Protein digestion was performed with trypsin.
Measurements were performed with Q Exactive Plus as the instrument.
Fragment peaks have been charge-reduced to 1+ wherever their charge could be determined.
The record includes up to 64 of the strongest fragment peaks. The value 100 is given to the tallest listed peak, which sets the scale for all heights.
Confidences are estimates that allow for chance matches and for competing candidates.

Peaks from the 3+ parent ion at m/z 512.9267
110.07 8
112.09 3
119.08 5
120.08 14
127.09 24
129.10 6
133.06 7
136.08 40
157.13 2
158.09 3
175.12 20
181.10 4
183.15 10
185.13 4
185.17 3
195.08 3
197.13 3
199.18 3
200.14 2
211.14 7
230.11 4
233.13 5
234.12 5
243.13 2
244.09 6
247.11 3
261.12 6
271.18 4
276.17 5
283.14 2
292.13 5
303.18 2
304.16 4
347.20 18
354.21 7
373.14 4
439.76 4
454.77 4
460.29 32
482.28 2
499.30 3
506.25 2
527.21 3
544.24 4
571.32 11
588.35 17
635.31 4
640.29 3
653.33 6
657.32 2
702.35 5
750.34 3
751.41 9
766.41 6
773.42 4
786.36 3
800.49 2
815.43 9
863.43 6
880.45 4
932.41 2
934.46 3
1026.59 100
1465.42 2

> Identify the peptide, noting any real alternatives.
  DQEK[+43.0058]LEYQLATR [90%]

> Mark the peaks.
175.12 y(1) | 276.17 y(2) | 347.20 y(3) | 460.29 y(4) | 588.35 y(5) | 751.41 y(6) | 880.45 y(7) | 244.09 b(2) | 373.14 b(3) | 544.24 b(4) | 657.32 b(5) | 786.36 b(6) | 158.09 y(1)-NH3 | 571.32 y(5)-NH3 | 863.43 y(7)-NH3 | 527.21 b(4)-NH3 | 640.29 b(5)-NH3 | 932.41 b(7)-NH3 | 112.09 imm R-NH3 | 136.08 imm Y